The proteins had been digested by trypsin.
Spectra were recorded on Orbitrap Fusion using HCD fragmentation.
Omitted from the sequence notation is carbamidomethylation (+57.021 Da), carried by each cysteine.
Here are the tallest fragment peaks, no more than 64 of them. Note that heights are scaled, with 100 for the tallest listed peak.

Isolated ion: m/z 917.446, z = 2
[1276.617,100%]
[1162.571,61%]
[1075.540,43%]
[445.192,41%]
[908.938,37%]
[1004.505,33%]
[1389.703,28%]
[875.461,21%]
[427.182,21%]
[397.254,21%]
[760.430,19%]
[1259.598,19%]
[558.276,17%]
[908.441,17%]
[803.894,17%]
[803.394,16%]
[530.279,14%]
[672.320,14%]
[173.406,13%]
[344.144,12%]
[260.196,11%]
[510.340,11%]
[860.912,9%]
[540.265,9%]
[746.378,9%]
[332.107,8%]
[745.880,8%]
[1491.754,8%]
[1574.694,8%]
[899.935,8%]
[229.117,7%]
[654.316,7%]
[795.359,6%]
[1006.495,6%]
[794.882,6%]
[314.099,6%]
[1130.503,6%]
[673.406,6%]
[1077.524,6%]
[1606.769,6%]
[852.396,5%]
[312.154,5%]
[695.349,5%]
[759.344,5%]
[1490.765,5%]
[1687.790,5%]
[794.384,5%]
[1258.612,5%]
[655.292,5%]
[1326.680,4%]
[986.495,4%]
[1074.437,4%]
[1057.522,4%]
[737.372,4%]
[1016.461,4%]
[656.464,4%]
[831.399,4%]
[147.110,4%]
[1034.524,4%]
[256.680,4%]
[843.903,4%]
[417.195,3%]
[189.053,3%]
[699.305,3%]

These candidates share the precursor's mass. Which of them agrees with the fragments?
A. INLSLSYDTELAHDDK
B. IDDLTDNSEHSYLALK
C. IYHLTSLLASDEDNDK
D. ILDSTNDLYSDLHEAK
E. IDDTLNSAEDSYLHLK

Option E, IDDTLNSAEDSYLHLK.

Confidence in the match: firm, 99%
Peak labels: y1 (147.110); y2 (260.196); y3 (397.254); y4 (510.340); y5 (673.406); y6 (760.430); y7 (875.461); y8 (1004.505); y9 (1075.540); y10 (1162.571); y11 (1276.617); y12 (1389.703); y12^2 (695.349); y13 (1490.765); y13^2 (745.880); y14^2 (803.394); y15^2 (860.912); b2 (229.117); b3 (344.144); b4 (445.192); b5 (558.276); b6 (672.320); b7 (759.344); b14 (1574.694); b15 (1687.790); y8-H2O (986.495); y9-H2O (1057.522); y11-H2O (1258.612); y11-NH3 (1259.598); y13-NH3^2 (737.372); y14-H2O^2 (794.384); y14-NH3^2 (794.882); y15-NH3^2 (852.396); b4-H2O (427.182); b5-H2O (540.265); b6-H2O (654.316); b6-NH3 (655.292); a4 (417.195); a5 (530.279); prec-H2O^2 (908.441); prec-NH3^2 (908.938); DDT-H2O internal (314.099); DDT internal (332.107); y13^2 isotope (746.378); y14^2 isotope (803.894)